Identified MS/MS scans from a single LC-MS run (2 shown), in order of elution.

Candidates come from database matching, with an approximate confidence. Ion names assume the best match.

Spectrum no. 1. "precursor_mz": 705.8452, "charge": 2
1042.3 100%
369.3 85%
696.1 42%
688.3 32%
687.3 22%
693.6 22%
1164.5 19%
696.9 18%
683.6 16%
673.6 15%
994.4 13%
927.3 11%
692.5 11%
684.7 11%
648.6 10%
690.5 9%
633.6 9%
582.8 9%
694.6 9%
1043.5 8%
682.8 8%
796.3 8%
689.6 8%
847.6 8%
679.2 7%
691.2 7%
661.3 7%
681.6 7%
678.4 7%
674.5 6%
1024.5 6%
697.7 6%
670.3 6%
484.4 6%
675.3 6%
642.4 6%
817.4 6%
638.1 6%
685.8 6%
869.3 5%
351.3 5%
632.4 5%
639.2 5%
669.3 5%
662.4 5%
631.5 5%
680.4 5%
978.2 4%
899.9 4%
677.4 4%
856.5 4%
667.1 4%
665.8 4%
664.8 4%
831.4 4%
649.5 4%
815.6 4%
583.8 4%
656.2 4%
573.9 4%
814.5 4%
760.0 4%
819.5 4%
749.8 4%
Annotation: y3 (369.3); y4 (484.4); y8 (994.4); y10 (1164.5); y10^2 (582.8); b7 (814.5); b8 (927.3); b9 (1042.3); b7-H2O (796.3); b9-H2O (1024.5); b9+i (1043.5)
Leading candidate: FVGLM[Oxidation]SM[Dioxidation]IDPPR - 85%
Modified residues: oxidation on M5 and dioxidation on M7
Protein match: Sodium/potassium-transporting ATPase subunit alpha (CGI_10005591, K1R0L4)
Taxon: Magallana gigas

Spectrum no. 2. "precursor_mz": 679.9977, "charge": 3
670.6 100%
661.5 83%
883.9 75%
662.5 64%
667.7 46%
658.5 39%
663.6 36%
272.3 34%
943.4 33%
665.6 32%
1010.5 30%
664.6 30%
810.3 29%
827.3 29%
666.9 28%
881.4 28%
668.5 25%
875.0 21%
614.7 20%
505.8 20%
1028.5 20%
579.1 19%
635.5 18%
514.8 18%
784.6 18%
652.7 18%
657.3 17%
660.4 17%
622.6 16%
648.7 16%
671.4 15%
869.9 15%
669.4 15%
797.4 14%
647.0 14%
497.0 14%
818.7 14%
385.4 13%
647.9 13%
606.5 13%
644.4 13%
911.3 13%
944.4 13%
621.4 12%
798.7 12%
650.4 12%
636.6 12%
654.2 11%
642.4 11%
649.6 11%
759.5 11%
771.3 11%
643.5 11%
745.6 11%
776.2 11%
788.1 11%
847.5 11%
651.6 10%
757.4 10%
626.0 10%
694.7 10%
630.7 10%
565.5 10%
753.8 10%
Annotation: y2 (272.3); y3 (385.4); y6 (810.3); y7 (881.4); y8 (1028.5); y8^2 (514.8); y10^2 (621.4); b7 (797.4); b9 (1010.5); b14^2 (827.3); b15^2 (883.9); b9^2 or y8-H2O^2 (505.8)
Leading candidate: QLAEQNLNVFAM[Oxidation]DM[Dioxidation]IPR - 90%
Modified residues: oxidation on M12 and dioxidation on M14
Protein match: NAD(P) transhydrogenase, mitochondrial (CGI_10012611, K1QU53)
Taxon: Magallana gigas

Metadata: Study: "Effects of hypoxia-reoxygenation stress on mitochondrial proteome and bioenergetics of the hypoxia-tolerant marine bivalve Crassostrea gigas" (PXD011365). The sample analysed here came from Magallana gigas. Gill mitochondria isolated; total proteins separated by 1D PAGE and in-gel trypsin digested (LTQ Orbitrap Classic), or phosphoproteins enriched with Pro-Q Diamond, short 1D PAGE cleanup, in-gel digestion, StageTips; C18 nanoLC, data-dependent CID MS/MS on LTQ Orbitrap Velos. Sample details: material: gill mitochondria. Enzyme used for proteolysis: trypsin. Which fragmentation method? CID. The fragment scans are low resolution (about ±0.5 m/z).